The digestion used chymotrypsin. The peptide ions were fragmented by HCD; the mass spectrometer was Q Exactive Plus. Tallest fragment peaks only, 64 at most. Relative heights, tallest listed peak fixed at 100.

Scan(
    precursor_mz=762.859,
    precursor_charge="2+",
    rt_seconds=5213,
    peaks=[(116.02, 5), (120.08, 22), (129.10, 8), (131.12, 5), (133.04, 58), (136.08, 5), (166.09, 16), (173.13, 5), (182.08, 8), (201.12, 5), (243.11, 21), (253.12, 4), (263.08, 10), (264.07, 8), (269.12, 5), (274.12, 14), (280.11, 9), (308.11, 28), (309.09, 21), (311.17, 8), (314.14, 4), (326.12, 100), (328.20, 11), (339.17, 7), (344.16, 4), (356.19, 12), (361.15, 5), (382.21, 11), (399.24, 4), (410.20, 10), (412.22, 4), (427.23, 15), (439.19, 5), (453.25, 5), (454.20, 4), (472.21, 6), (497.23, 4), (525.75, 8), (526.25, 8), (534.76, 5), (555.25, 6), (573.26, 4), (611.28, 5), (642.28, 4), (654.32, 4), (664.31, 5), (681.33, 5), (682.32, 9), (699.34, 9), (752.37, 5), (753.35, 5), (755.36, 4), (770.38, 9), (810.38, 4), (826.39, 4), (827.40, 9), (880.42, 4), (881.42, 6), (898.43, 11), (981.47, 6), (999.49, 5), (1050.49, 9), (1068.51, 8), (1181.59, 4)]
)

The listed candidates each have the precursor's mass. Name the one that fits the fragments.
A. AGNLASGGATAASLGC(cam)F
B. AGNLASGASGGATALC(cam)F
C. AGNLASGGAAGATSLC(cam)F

Pick C, AGNLASGGAAGATSLC(cam)F.

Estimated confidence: 99%
Peak assignments: 120.08: imm. F; 133.04: imm. C(cam); 166.09: y1; 173.13: int. SL-CO; 201.12: int. SL; 243.11: b3; 274.12: int. LC(cam); 308.11: y2-H2O; 326.12: y2; 328.20: a4; 339.17: b4-NH3; 356.19: b4; 361.15: int. SLC(cam); 410.20: b5-NH3; 427.23: b5; 497.23: b6-NH3; 611.28: b8-NH3; 681.33: b9-H2O; 682.32: b9-NH3; 699.34: b9; 752.37: b10-H2O; 753.35: b10-NH3; 770.38: b10; 827.40: b11; 880.42: b12-H2O; 881.42: b12-NH3; 898.43: b12; 981.47: b13-H2O; 999.49: b13; 1068.51: b14-H2O; 1181.59: b15-H2O